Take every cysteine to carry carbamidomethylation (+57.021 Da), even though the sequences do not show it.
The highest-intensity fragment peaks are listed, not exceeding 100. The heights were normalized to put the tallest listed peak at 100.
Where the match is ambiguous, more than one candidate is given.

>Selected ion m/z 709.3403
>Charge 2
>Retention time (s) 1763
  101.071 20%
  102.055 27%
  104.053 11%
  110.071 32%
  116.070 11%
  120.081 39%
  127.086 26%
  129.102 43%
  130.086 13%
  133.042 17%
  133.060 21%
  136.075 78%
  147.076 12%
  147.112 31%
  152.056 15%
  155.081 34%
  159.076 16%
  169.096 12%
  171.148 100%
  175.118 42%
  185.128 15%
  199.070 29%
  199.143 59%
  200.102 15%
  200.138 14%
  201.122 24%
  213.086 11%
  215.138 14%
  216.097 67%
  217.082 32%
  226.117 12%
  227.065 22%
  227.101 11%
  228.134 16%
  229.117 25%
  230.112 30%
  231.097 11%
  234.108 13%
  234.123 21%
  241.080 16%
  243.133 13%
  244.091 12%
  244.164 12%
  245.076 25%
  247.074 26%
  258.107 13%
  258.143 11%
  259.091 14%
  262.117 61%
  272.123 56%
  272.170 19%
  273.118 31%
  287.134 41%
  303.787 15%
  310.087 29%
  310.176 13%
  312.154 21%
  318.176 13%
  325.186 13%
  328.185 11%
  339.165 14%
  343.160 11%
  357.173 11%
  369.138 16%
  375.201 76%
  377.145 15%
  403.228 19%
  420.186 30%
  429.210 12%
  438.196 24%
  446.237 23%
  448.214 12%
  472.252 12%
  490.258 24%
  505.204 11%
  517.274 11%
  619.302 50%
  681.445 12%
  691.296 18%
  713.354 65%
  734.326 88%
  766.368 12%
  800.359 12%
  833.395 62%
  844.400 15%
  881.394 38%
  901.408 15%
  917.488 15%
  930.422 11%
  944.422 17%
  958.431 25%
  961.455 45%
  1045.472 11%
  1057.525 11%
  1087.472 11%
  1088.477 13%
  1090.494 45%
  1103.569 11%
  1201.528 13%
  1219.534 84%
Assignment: VVEEQVDSEIDR (confidence 99%)
Modified residues: none
Elemental formula: C58H96N16O25
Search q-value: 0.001
Protein: Thioredoxin domain-containing protein 9 (LOC116304353, A0A6P8ISI7)
Peak identities:
101.071  imm Q
102.055  imm E
171.148  a2
175.118  y1
199.143  b2
273.118  y2-NH3
310.176  b3-H2O
328.185  b3
339.165  internal-EQV-H2O
343.160  internal-QVD
357.173  internal-EQV
403.228  y3
619.302  y5
734.326  y6
833.395  y7
944.422  y8-NH3
961.455  y8
1090.494  y9
1201.528  y10-H2O
1219.534  y10

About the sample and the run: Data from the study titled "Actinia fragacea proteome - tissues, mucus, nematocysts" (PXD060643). The sample material stems from Actinia fragacea. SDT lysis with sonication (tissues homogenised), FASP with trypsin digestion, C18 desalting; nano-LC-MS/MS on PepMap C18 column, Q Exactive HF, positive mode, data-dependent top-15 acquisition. The sample: extract: SDT buffer protein extract, trypsin digest. The protease used was trypsin. How were the spectra acquired? On Q Exactive HF, using HCD.